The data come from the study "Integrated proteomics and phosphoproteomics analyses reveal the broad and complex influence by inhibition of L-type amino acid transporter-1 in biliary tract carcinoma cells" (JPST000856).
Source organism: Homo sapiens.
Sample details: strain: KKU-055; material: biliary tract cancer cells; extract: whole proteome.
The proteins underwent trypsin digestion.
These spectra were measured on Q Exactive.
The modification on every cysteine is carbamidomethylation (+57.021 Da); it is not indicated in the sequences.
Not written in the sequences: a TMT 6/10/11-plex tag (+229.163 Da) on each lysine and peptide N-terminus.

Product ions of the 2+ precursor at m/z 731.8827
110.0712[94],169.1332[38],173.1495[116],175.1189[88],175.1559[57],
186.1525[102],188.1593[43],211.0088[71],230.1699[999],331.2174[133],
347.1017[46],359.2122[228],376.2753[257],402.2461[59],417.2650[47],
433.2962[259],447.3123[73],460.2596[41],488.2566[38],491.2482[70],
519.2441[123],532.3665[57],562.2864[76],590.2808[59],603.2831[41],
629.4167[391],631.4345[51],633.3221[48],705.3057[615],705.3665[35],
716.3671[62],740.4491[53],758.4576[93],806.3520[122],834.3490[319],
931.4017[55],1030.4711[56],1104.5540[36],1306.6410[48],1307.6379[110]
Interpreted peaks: 230.17 (intact tag) | 331.22 (a1+) | 347.10 (int CAD) | 359.21 (b1+) | 376.28 (y1+) | 433.30 (y2+) | 491.25 (a2+) | 519.24 (b2+) | 532.37 (y3+) | 562.29 (a3+) | 590.28 (b3+) | 629.42 (y4+) | 705.31 (b4+) | 740.45 (y5-H2O+) | 758.46 (y5+) | 806.35 (a5+) | 834.35 (b5+) | 931.40 (b6+) | 1030.47 (b7+) | 1104.55 (y8+)
Sequence: ECADEPVGK
Confidence: 99%
Mods: only the fixed ones
Chemical formula: C56[13C]8H105N13[15N]2O21S
Precursor mass error: -2.1 ppm
Precursor neutral mass: 1461.751 Da
Stretches of unproven order: none